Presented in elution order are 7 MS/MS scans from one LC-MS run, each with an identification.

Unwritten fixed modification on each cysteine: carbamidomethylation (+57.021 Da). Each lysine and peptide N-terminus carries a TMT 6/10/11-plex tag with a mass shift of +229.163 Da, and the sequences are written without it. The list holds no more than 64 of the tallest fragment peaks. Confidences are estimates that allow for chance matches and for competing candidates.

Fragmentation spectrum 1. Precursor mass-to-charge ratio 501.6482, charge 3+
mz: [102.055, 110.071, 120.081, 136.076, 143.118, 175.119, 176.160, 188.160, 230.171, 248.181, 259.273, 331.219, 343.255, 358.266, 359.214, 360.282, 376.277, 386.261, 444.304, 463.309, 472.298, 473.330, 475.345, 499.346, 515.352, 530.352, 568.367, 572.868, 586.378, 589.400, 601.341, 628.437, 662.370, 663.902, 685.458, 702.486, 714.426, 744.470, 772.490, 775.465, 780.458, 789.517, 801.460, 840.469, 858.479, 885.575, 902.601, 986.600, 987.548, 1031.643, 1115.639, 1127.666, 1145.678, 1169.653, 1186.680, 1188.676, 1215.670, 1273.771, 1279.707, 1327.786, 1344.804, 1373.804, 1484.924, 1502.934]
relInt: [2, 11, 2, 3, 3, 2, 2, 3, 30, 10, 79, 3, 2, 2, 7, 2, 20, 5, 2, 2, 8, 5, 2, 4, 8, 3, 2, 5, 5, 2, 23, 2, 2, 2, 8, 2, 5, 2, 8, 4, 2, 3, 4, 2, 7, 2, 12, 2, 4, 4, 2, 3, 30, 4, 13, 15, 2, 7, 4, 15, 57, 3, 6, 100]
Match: EIEISGIRK
ID confidence: 0.99
Next best: none close
Explained intensity: 47%
Cleavages seen: 7 of 8
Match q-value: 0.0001
Order taken from the database: I7-R8
Matched peaks: 102.055 is E immonium, 230.171 is tag ion, 331.219 is a1, 358.266 is y1-18, 359.214 is b1, 376.277 is y1, 386.261 is y5-18^2+, 444.304 is a2, 472.298 is b2, 515.352 is y2-17, 572.868 is y8^2+, 601.341 is b3, 628.437 is y3-17, 685.458 is y4-17, 702.486 is y4, 714.426 is b4, 772.490 is y5-17, 789.517 is y5, 801.460 is b5, 840.469 is b6-18, 858.479 is b6, 885.575 is y6-17, 902.601 is y6, 1031.643 is y7, 1127.666 is b8, 1502.934 is prec

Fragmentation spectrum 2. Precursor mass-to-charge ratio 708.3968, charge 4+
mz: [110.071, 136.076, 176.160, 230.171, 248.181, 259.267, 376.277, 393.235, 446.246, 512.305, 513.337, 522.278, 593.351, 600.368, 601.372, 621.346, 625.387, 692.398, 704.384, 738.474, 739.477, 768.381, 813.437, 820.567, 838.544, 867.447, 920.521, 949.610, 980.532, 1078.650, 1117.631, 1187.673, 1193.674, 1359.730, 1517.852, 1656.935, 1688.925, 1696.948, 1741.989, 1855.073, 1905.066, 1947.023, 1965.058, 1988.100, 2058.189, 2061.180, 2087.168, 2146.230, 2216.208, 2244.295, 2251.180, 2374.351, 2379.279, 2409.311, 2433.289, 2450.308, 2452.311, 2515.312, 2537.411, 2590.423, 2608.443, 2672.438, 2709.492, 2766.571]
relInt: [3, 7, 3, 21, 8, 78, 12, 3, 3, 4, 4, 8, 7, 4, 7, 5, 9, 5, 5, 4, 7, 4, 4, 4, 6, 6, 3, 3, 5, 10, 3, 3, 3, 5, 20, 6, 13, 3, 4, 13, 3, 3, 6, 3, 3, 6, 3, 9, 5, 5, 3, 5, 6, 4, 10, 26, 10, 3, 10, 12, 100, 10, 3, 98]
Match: YEVM(+15.99)YIIRPNIDEESKK
ID confidence: 0.90
Next best: none close
Explained intensity: 24%
Cleavages seen: 10 of 16
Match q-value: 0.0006
Order taken from the database: Y5-R8, P9-I11, S15-K16
Matched peaks: 136.076 is Y immonium, 230.171 is tag ion, 376.277 is y1, 393.235 is b1, 522.278 is b2, 593.351 is a3, 621.346 is b3, 692.398 is prec-64^4+, 704.384 is b4-64, 768.381 is b4, 820.567 is y3, 867.447 is b5-64, 949.610 is y4, 980.532 is b6-64, 1078.650 is y5, 1193.674 is y6, 1517.852 is y9, 1656.935 is y10-17, 1688.925 is b12-64, 2146.230 is y14-64, 2374.351 is y16-64
Probably co-isolated: GPQIIVYDASM(+15.99)VSHK (3+, m/z 707.06): 512.305 is b3, 513.337 is y2, 600.368 is y3, 625.387 is b4, 738.474 is b5

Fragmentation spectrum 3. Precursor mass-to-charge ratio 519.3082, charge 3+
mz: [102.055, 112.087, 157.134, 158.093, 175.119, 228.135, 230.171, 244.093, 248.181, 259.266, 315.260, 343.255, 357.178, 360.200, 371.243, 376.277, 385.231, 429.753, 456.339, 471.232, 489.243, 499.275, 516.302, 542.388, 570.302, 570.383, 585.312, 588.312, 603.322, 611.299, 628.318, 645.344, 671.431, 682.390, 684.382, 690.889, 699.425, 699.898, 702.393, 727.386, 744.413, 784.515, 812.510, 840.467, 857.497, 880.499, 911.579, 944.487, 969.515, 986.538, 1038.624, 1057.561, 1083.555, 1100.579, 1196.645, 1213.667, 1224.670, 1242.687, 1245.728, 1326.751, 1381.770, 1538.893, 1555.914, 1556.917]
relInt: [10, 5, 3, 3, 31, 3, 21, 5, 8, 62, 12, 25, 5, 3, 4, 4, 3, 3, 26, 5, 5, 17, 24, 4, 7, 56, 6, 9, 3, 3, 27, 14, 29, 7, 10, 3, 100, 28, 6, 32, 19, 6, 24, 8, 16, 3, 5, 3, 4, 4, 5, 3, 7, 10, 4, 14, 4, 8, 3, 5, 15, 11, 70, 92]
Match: LLNEIVENARR
ID confidence: 0.99
Next best: none close
Explained intensity: 76%
Cleavages seen: 8 of 10
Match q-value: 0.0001
Order taken from the database: N8-R10
Matched peaks: 102.055 is E immonium, 112.087 is R-17 immonium, 158.093 is y1-17, 175.119 is y1, 228.135 is internal LN, 230.171 is tag ion, 244.093 is internal NE, 315.260 is a1, 343.255 is b1, 357.178 is internal LNE, 385.231 is y3-17, 456.339 is b2, 471.232 is internal ENAR, 499.275 is y4-17, 516.302 is y4, 542.388 is a3, 570.383 is b3, 628.318 is y5-17, 645.344 is y5, 671.431 is a4, 699.425 is b4, 727.386 is y6-17, 744.413 is y6, 784.515 is a5, 812.510 is b5, 840.467 is y7-17, 857.497 is y7, 911.579 is b6, 969.515 is y8-17, 986.538 is y8, 1083.555 is y9-17, 1100.579 is y9, 1196.645 is y10-17, 1213.667 is y10, 1555.914 is prec, 1556.917 is prec isotope

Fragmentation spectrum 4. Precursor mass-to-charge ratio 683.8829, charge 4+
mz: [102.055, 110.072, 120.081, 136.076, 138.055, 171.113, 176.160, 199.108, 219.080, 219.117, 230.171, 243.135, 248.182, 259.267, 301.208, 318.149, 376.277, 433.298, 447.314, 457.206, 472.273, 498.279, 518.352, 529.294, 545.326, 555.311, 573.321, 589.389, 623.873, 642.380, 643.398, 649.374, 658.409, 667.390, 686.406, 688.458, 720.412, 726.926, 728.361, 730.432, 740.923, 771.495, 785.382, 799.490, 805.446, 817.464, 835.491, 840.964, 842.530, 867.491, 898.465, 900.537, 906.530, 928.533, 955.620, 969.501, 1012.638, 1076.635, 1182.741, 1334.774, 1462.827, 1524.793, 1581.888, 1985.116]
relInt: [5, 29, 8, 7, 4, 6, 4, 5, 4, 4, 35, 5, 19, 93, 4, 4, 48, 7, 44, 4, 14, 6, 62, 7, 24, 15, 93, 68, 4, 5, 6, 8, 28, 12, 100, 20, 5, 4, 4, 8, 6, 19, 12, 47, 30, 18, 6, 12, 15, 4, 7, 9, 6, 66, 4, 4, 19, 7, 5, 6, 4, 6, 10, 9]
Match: AGNTIIEPTSGNTGIGLAM(+15.99)VAAAK with an M+1 precursor
ID confidence: 0.90
Next best: none close
Explained intensity: 69%
Cleavages seen: 15 of 23
Order taken from the database: G2-N3, P8-T13, G14-I15, G16-L17
Matched peaks: 102.055 is E immonium, 171.113 is internal GI, 199.108 is internal PT, 219.080 is internal AM(+15.99), 230.171 is tag ion, 243.135 is internal IE, 301.208 is b1, 318.149 is internal AM(+15.99)V, 376.277 is y1, 447.314 is y2, 457.206 is internal PTSGN, 472.273 is b3, 518.352 is y3, 545.326 is a4, 555.311 is b4-18, 573.321 is b4, 589.389 is y4, 623.873 is y11^2+, 658.409 is a5, 686.406 is b5, 688.458 is y5, 771.495 is a6, 799.490 is b6, 835.491 is y6, 842.530 is y7-64, 900.537 is a7, 906.530 is y7, 928.533 is b7, 955.620 is y8-64, 1012.638 is y9-64, 1076.635 is y9, 1182.741 is y11-64, 1524.793 is b14-18

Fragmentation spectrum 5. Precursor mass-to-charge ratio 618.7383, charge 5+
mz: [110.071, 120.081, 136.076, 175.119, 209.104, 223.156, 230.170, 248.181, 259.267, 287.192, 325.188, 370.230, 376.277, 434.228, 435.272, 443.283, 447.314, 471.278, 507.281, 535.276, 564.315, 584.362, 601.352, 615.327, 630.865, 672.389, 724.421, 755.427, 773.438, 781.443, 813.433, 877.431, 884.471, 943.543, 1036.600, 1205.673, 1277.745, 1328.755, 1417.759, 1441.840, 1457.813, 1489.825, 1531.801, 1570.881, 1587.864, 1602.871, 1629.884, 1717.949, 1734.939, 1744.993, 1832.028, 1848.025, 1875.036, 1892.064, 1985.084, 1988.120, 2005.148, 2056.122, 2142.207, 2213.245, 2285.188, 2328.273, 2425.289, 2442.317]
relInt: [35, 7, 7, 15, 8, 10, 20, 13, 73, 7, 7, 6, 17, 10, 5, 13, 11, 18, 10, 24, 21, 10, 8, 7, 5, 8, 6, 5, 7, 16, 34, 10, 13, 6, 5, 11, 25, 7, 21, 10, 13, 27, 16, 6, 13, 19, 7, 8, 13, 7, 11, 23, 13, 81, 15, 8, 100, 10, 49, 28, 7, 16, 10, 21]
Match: GM(+15.99)TLNDAHIFVRPDQIKDEFIR
ID confidence: 0.99
Next best: none close
Explained intensity: 60%
Cleavages seen: 16 of 21
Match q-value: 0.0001
Order taken from the database: V11-R12, P13-D14, Q15-I16, K17-D18, F20-I21
Matched peaks: 110.071 is H immonium, 120.081 is F immonium, 175.119 is y1, 209.104 is internal AH, 230.170 is tag ion, 287.192 is b1, 370.230 is b2-64, 434.228 is b2, 435.272 is y3, 471.278 is b3-64, 507.281 is a3, 535.276 is b3, 564.315 is y4, 584.362 is b4-64, 630.865 is y8-17^2+, 813.433 is b6-64, 877.431 is b6, 884.471 is b7-64, 1036.600 is y6, 1277.745 is y8, 1489.825 is y10, 1744.993 is y12, 1875.036 is y13-17, 1892.064 is y13, 1988.120 is y14-17, 2005.148 is y14, 2142.207 is y15, 2213.245 is y16, 2328.273 is y17, 2425.289 is y18-17, 2442.317 is y18

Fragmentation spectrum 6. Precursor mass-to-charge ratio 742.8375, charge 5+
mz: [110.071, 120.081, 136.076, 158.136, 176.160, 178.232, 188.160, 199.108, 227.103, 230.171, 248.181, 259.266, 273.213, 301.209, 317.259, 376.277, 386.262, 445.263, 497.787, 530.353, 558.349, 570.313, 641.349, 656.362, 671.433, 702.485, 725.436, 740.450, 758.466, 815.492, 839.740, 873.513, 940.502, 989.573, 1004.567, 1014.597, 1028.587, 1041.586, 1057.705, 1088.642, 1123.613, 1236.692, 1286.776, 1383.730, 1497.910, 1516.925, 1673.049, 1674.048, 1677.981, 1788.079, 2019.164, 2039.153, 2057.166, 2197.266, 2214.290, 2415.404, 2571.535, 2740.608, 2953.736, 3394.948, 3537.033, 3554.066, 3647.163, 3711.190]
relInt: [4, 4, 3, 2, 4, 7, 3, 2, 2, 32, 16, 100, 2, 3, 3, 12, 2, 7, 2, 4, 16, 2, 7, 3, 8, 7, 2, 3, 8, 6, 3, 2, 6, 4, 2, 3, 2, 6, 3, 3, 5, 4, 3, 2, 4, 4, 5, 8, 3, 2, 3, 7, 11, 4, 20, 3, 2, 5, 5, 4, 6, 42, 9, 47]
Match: ASGLLSGPEVKPVTENKEELIEAVRK
ID confidence: 0.90
Next best: none close
Explained intensity: 26%
Cleavages seen: 12 of 25
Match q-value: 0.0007
Order taken from the database: S2-G3, P8-E9, V10-K11, P12-N16, K17-E19, L20-E22, A23-R25
Matched peaks: 230.171 is tag ion, 273.213 is a1, 301.209 is b1, 376.277 is y1, 445.263 is b3, 530.353 is a4, 558.349 is b4, 671.433 is b5, 702.485 is y4, 740.450 is b6-18, 758.466 is b6, 815.492 is b7, 1041.586 is b9, 1057.705 is y7, 1497.910 is b11, 1673.049 is y10, 1674.048 is y10 isotope

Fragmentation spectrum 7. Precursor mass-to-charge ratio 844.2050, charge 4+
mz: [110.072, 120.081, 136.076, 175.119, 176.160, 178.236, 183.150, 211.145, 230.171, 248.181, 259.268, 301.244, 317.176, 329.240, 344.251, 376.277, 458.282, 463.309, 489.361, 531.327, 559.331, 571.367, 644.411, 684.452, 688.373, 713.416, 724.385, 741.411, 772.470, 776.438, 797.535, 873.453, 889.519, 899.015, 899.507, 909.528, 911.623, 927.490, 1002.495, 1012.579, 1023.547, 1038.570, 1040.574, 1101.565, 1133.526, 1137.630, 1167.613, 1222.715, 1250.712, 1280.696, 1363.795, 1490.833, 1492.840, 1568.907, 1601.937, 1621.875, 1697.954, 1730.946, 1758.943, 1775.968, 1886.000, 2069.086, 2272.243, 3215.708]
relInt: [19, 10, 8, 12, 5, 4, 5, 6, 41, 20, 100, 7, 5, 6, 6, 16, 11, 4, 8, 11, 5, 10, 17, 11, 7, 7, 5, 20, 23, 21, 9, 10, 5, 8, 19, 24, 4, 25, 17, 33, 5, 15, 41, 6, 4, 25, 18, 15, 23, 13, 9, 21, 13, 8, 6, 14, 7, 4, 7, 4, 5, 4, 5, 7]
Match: SLEEGQEVSFEIVEGNRGPQASNVVKL
ID confidence: 0.90
Next best: none close
Explained intensity: 17%
Cleavages seen: 11 of 26
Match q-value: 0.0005
Order taken from the database: S1-E3, G5-Q6, S9-I12, G15-N23
Matched peaks: 120.081 is F immonium, 230.171 is tag ion, 344.251 is y4^2+, 489.361 is y2, 559.331 is b3, 688.373 is b4, 873.453 is b6, 899.015 is y15^2+, 1002.495 is b7, 1101.565 is b8, 1568.907 is y13, 1621.875 is b26^2+, 1697.954 is y14

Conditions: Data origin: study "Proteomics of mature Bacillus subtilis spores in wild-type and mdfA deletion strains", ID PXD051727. Sample source (organism): Bacillus subtilis PY79. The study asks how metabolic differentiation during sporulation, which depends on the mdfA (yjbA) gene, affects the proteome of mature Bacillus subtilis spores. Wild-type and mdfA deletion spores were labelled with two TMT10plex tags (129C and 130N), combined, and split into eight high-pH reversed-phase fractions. Spores lysed in 8 M urea, reduced with TCEP, alkylated with chloroacetamide, digested with LysC and trypsin, C18 desalted, TMT10plex labelled, high-pH reversed-phase fractionated into 8 fractions; nano-UPLC C18 with Orbitrap Fusion Lumos HCD data-dependent acquisition. Experimental condition: strain: PY79; material: mature spores; extract: high pH reversed-phase peptide fraction; fraction: 5. Protein cleavage by trypsin.